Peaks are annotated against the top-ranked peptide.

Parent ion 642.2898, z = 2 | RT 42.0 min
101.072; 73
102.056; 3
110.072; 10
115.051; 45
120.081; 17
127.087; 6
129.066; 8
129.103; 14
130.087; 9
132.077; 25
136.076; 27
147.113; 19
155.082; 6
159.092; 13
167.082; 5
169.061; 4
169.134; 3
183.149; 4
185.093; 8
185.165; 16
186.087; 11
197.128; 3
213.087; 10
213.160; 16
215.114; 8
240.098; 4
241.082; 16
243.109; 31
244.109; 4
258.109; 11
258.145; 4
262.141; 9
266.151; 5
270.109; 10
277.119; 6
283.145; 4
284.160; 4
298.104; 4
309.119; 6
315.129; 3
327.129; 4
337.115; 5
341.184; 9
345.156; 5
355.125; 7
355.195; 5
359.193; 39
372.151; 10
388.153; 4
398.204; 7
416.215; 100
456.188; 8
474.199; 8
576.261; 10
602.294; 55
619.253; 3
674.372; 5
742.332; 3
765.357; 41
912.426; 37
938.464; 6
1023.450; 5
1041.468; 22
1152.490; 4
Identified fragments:
y1: 147.113
y2: 262.141
y3: 359.193
y4: 416.215
y5: 602.294
y6: 765.357
y7: 912.426
y8: 1041.468
b2: 115.051
b3: 243.109
b4: 372.151
y1-H2O: 129.103
y1-NH3: 130.087
y3-H2O: 341.184
y4-H2O: 398.204
y8-H2O: 1023.450
y9-H2O++: 576.261
b4-NH3: 355.125
a3: 215.114
int GP-CO: 127.087
int GP: 155.082
int PD-CO: 185.093
int GQ: 186.087
int PD: 213.087
int QE-H2O: 240.098
int WG: 244.109
int QE: 258.109
int GPD: 270.109
int EF: 277.119
int GQE: 315.129
int WGPD: 456.188
imm(Q): 101.072
imm(E): 102.056
imm(F): 120.081
imm(Y): 136.076
imm(W): 159.092
Ranked matches:
1) GGQEFYWGPDK - 99%
Calculated mass: 1282.5619 Da
Precursor mass error: +2.5 ppm
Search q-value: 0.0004
Cleavage: one end was not made by the enzyme

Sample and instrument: Digestion was done with trypsin. MS/MS fragmentation: HCD.